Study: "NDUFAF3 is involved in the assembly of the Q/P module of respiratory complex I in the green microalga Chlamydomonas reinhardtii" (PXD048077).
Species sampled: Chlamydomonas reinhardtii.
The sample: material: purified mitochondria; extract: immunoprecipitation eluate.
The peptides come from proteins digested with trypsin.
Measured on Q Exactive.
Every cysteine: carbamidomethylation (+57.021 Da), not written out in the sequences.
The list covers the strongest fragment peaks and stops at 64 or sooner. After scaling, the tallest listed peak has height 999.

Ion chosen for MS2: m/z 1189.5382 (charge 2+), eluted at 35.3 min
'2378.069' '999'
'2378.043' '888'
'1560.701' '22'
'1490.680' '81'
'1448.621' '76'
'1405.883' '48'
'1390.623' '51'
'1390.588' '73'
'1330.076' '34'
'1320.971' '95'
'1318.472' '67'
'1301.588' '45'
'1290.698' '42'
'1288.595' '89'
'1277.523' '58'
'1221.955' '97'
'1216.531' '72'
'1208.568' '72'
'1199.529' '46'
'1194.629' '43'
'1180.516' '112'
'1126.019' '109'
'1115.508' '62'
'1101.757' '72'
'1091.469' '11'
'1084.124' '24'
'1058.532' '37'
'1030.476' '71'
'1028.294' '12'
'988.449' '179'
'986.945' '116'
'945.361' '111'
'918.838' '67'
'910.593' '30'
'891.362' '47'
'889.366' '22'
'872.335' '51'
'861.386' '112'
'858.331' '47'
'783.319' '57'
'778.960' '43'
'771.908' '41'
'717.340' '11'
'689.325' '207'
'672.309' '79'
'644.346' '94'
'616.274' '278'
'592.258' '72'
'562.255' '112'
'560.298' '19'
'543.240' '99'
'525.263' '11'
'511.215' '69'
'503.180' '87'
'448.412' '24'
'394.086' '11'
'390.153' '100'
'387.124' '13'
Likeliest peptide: ICDQVSDAVLDACLEQDPDSK (confidence 90%)
Mods: only the fixed ones; Molecular formula: C96H156N26O40S2; Calculated monoisotopic mass: 2377.0414 Da; Bonds covered: 7 of 20; From protein: S-adenosylmethionine synthase (METM, A8HYU5); Location: 22-42; Protein's organism: Chlamydomonas reinhardtii; Neutral mass: 2377.062 Da
Assigned peaks: y5-H2O = 543.24, b5 = 616.27, b8-NH3 = 872.34, b8 = 889.37, y18-NH3++ = 986.95, b9 = 988.45, y9 = 1091.47, prec-H2O++ = 1180.52, b11-NH3 = 1199.53, b11 = 1216.53, y11 = 1277.52, y12 = 1390.62, b14 = 1560.70, prec = 2378.04